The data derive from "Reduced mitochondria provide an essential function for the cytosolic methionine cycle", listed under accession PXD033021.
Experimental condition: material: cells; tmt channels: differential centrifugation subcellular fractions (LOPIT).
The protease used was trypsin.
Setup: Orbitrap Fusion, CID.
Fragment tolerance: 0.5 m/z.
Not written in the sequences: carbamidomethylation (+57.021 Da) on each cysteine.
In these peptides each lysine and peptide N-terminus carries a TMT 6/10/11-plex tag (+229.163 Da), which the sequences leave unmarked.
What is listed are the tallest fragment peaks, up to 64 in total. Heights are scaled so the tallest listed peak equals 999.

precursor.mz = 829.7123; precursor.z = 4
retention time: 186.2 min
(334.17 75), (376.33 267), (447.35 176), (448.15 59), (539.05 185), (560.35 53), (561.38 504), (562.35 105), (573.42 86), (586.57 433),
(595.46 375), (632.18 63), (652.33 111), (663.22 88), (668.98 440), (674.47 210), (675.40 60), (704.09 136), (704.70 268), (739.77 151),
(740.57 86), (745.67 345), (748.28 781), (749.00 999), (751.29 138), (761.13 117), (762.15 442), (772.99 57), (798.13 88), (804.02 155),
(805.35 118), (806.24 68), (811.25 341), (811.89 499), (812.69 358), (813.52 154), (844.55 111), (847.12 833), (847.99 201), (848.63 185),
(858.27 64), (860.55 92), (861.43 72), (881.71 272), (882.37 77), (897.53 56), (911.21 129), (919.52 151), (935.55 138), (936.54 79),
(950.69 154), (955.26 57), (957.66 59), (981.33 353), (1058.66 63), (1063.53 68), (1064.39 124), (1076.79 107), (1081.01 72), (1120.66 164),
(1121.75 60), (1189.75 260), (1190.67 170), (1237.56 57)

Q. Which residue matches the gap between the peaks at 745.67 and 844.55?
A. The match is valine (V): gap 98.88, residue mass 99.07.

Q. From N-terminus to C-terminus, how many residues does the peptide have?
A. Length: 27 residues.

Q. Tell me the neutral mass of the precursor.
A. A neutral mass of 3314.820 Da follows from (m/z − 1.00728) × 4.

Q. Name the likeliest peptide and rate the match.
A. MLVGMVDTIFADVAQPNQAQIVAINAK
ID confidence: very high

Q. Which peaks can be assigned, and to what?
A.
mz,ion
376.33,y1
447.35,y2
561.38,y3
674.47,y4
745.67,y5
844.55,y6
957.66,y7
897.53,y15^2+
955.26,y16^2+
1064.39,y18^2+
1120.66,y19^2+
573.42,b3
860.55,b6
1189.75,b9
595.46,b9^2+
668.98,b10^2+
762.15,b12^2+
811.89,b13^2+
847.12,b14^2+
911.21,b15^2+
1058.66,b8-H2O
950.69,b16-H2O^2+
562.35,y3 iso1
675.40,y4 iso1
1190.67,b9 iso1

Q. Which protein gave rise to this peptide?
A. rRNA 2'-O-methyltransferase fibrillarin (PAPYR_3237, A0ABQ8UQ75), residues 215 to 241.

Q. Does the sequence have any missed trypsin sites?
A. No.